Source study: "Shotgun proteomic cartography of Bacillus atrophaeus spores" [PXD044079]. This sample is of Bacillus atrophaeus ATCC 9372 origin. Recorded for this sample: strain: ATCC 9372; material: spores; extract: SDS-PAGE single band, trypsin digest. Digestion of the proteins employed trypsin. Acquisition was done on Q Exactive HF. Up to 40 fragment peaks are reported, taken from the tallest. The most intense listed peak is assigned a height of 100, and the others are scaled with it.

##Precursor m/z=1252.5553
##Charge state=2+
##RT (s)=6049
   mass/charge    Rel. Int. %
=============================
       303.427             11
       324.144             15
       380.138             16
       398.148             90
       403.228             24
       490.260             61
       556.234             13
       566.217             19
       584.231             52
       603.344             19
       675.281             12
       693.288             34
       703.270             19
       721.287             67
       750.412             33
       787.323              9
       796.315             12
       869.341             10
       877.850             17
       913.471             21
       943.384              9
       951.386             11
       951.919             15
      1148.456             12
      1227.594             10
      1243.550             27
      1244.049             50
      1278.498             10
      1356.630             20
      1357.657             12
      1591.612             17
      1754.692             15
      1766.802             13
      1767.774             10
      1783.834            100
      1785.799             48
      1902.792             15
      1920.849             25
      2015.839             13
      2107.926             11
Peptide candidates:
#1 EMHWHPNTDEWQYFISGQAK	0.99
Intensity explained: 79%; Source protein: Oxalate decarboxylase (BATR1942_14555, A0ABN3ZFJ5); Residues: 271-290; Measured neutral mass: 2503.096 Da; Residues whose order the peaks leave open: E1-H3, P6-D9, W11-Q12, G17-K20
Peak annotations: 1783.834 y15, 398.148 b3, 721.287 b5, 490.260 y5, 584.231 b4, 1244.049 prec-NH3++, 693.288 a5, 750.412 y7, 1243.550 prec-H2O++, 403.228 y4, 913.471 y8, 566.217 b4-H2O, 603.344 y6, 703.270 b5-H2O, 877.850 b13++, 1591.612 b12, 380.138 b3-H2O, 324.144 int HW, 1754.692 b13, 1766.802 y15-NH3, 556.234 a4, 1148.456 b9, 796.315 b12++, 951.386 b14++, 869.341 b13-NH3++, 1227.594 y10, 787.323 b12-H2O++